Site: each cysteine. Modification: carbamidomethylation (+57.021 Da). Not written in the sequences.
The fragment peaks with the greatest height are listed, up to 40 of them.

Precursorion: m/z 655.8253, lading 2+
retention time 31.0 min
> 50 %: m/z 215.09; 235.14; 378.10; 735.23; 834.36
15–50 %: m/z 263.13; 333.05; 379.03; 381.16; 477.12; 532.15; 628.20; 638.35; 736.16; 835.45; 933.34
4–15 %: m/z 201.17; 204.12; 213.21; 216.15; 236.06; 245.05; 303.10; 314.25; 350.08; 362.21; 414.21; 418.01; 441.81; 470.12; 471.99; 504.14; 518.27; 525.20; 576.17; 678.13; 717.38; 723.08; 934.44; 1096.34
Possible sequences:
1. DVYVVGCTNVGK: very strong, 99%
Mods: only the fixed ones
Monoisotopic mass: 1309.6336 Da
Precursor error: +1.8 ppm
Explained intensity: 60%
Bonds covered: 8 of 11
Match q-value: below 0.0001
Order not shown by the fragments: D1-V2, T8-N9, G11-K12
Peak labels:
204.12 y2
303.10 y3
518.27 y5
678.13 y6
735.23 y7
834.36 y8
933.34 y9
1096.34 y10
215.09 b2
378.10 b3
477.12 b4
576.17 b5
350.08 a3
379.03 b3 isotope
736.16 y7 isotope
835.45 y8 isotope
934.44 y9 isotope

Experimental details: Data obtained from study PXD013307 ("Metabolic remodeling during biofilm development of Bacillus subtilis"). The sample analysed here came from Bacillus subtilis subsp. subtilis NCIB 3610 = ATCC 6051 = DSM 10. Experimental condition: strain: NCIB 3610; material: pellicle biofilm cells; time: 28 h. Proteolytic enzyme: trypsin. The fragments were produced by HCD. Low-resolution MS/MS; allow 0.5 m/z on fragment masses.